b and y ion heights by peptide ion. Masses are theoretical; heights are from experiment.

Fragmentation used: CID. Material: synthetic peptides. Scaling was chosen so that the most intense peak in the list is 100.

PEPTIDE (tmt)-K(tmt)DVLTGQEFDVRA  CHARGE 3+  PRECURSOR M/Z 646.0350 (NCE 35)
230.629 1 y4++
345.224 52 y3
351.731 27 b2++
401.265 8 b3++
457.807 8 b4++
508.331 3 b5++
536.842 3 b6++
587.428 2 b1
600.871 10 b7++
607.320 4 y5
665.393 10 b8++
702.455 3 b2
736.362 2 y6
738.927 3 b9++
796.440 100 b10++
801.523 2 b3
845.974 2 b11++
914.608 3 b4
921.442 3 y8
1022.490 3 y9
1135.574 2 y10
1234.643 3 y11

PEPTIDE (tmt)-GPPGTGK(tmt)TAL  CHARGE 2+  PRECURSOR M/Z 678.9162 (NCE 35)
287.192 25 b1
384.244 6 b2
438.771 1 y7++
487.298 12 y8++
527.326 39 b7++
535.824 100 y9++
538.319 6 b4
577.850 44 b8++
613.369 67 b9++
639.366 8 b5
661.445 12 y4
696.388 3 b6
718.466 14 y5
819.514 6 y6
876.535 14 y7
973.588 28 y8
1070.641 57 y9

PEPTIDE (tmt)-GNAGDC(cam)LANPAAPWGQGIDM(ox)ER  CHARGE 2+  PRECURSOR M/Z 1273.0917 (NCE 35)
451.197 10 y3
644.320 62 b5
736.329 5 y6
804.351 10 b6
917.435 14 b7
921.409 10 y8
988.472 33 b8
1102.515 100 b9
1199.568 10 b10
1204.542 76 y10
1341.642 95 b12
1443.669 52 y13
1557.711 19 y14
1624.774 5 b14
1628.749 10 y15
1809.854 5 b16
1901.863 24 y17

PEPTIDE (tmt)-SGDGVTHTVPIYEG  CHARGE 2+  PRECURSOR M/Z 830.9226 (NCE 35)
368.145 9 y3
374.224 9 b2
442.227 2 b7++
458.232 1 y8++
489.251 8 b3
492.751 7 b8++
542.285 14 b9++
546.272 2 b4
558.290 1 y10++
578.282 60 y5
586.801 4 y11++
590.812 5 b10++
645.341 7 b5
647.354 24 b11++
672.825 2 y13++
677.350 6 y6
728.885 18 b12++
746.388 6 b6
778.398 4 y7
793.407 47 b13++
883.447 8 b7
915.457 2 y8
984.495 15 b8
1016.505 2 y9
1083.563 100 b9
1115.573 2 y10
1172.595 5 y11
1293.700 1 b11

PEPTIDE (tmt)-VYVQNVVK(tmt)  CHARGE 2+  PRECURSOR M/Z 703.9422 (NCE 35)
329.239 79 b1
344.731 1 y4++
376.276 100 y1
408.761 2 y5++
458.295 2 y6++
475.344 93 y2
492.302 85 b2
539.827 3 y7++
574.413 36 y3
591.370 70 b3
688.456 65 y4
719.429 27 b4
816.514 52 y5
833.472 31 b5
915.582 36 y6
932.540 38 b6
1031.609 27 b7
1078.646 44 y7

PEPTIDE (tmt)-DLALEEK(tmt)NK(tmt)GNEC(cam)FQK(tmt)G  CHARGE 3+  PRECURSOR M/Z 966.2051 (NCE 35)
345.197 24 b1
433.297 7 y2
434.731 1 y5++
458.281 12 b2
529.318 17 b3
556.274 1 y7++
561.356 8 y3
584.785 2 y8++
629.376 6 b7++
642.402 12 b4
686.398 6 b8++
708.424 8 y4
763.414 12 y9++
771.445 20 b5
820.435 27 y10++
865.027 19 b9++
868.455 22 y5
893.538 12 b10++
900.488 23 b6
950.559 12 b11++
997.497 9 y6
999.064 27 y11++
1015.080 14 b12++
1063.585 33 y12++
1095.096 8 b13++
1111.540 8 y7
1128.106 11 y13++
1168.562 24 y8
1184.649 24 y14++
1220.167 26 y15++
1232.659 19 b15++
1257.745 7 b7
1276.709 20 y16++
1371.788 100 b8
1525.820 3 y9
1639.863 3 y10

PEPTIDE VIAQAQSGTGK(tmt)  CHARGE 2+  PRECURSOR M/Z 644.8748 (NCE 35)
213.160 9 b2
284.197 4 b3
376.276 23 y1
403.732 3 y6++
412.255 18 b4
433.297 59 y2
439.251 5 y7++
483.293 32 b5
503.280 32 y8++
534.345 29 y3
538.799 100 y9++
591.366 83 y4
595.341 12 y10++
611.351 41 b6
678.398 82 y5
698.383 27 b7
755.405 10 b8
806.457 54 y6
856.452 23 b9
877.494 49 y7
913.474 10 b10
1005.553 5 y8
1076.590 7 y9

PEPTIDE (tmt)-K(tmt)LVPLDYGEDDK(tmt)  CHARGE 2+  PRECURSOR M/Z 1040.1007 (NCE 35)
376.276 31 y1
491.303 26 y2
562.876 4 b6++
587.428 38 b1
606.330 8 y3
672.918 9 b8++
700.512 44 b2
735.372 2 y4
737.440 1 b9++
792.394 8 y5
794.953 3 b10++
799.581 74 b3
852.466 8 b11++
896.633 1 b4
955.457 100 y6
1009.717 8 b5
1070.484 8 y7
1124.744 99 b6
1183.568 2 y8
1280.621 78 y9
1287.808 5 b7
1344.829 2 b8
1379.689 12 y10
1473.872 6 b9
1492.773 13 y11
1588.899 23 b10
1703.926 27 b11